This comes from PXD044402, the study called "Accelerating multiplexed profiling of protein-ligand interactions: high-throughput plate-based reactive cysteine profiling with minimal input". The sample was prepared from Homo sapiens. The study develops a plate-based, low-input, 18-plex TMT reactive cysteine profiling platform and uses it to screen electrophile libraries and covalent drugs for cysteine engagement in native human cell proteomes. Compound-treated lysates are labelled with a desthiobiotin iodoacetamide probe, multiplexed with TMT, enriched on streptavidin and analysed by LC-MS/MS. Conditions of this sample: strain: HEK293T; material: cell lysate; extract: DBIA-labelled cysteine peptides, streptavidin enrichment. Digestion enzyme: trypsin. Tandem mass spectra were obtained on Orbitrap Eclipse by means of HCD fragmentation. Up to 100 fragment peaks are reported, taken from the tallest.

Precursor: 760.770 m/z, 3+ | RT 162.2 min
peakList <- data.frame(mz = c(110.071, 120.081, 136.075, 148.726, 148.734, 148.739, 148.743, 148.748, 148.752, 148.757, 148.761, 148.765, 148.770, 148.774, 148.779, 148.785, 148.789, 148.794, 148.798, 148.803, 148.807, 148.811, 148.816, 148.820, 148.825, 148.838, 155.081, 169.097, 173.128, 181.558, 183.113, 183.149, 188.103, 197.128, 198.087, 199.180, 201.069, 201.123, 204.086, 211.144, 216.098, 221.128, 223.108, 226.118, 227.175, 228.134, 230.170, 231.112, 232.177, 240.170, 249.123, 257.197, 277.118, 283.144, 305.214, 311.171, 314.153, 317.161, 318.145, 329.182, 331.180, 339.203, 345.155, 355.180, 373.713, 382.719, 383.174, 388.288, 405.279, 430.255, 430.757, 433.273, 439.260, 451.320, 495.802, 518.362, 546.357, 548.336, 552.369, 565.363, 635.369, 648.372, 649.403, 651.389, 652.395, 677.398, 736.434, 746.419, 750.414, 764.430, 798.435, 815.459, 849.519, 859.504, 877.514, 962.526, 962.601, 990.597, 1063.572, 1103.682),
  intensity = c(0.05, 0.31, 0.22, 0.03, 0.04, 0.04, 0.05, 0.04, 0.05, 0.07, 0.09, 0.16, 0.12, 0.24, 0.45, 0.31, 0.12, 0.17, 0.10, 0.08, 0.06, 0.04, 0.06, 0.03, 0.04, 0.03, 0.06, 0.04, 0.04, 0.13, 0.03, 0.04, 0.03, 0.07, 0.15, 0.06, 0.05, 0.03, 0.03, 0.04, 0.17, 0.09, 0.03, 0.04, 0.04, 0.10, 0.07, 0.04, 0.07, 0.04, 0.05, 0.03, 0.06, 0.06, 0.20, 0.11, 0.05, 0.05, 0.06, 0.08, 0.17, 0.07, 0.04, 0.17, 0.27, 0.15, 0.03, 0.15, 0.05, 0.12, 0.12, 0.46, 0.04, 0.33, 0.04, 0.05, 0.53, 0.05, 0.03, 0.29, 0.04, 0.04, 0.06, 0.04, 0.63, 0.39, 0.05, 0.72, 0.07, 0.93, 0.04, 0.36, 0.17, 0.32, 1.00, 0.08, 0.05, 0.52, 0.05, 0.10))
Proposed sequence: (tmtpro)-QLMSLIINTFYSNK(tmtpro) (very high, 99%)
Modifications: a TMTpro tag on the N-terminus and a TMTpro tag on K14
Chemical formula: C92[13C]14H172N20[15N]4O28S
Calculated mass: 2279.2845 Da
Intensity explained: 64%
Bonds covered: 13 of 13
Neutral mass: 2279.288 Da
Specificity: one end was not made by the enzyme
Order taken from the database: none
Fragment matches:
m/z 451.32: y1 +K(tmtpro)
m/z 565.36: y2 +N
m/z 652.40: y3 +S
m/z 815.46: y4 +Y
m/z 962.53: y5 +F
m/z 1063.57: y6 +T
m/z 433.27: b1 +(tmtpro)-Q
m/z 546.36: b2 +L
m/z 677.40: b3 +M
m/z 764.43: b4 +S
m/z 877.51: b5 +L
m/z 990.60: b6 +I
m/z 1103.68: b7 +I
m/z 548.34: y2-NH3
m/z 635.37: y3-NH3
m/z 798.44: y4-NH3
m/z 746.42: b4-H2O
m/z 859.50: b5-H2O
m/z 405.28: a1
m/z 518.36: a2
m/z 649.40: a3
m/z 736.43: a4
m/z 849.52: a5
m/z 962.60: a6
m/z 173.13: int. SL-CO
m/z 183.11: int. SL-H2O
m/z 188.10: int. NT-CO
m/z 198.09: int. NT-H2O
m/z 199.18: int. LI-CO
m/z 201.12: int. SL
m/z 216.10: int. NT
m/z 221.13: int. TF-CO
m/z 227.18: int. LI
m/z 228.13: int. IN
m/z 231.11: int. TF-H2O
m/z 249.12: int. TF
m/z 311.17: int. INT-H2O
m/z 329.18: int. INT
m/z 120.08: Imm-F
m/z 136.08: Imm-Y
m/z 305.21: whole tag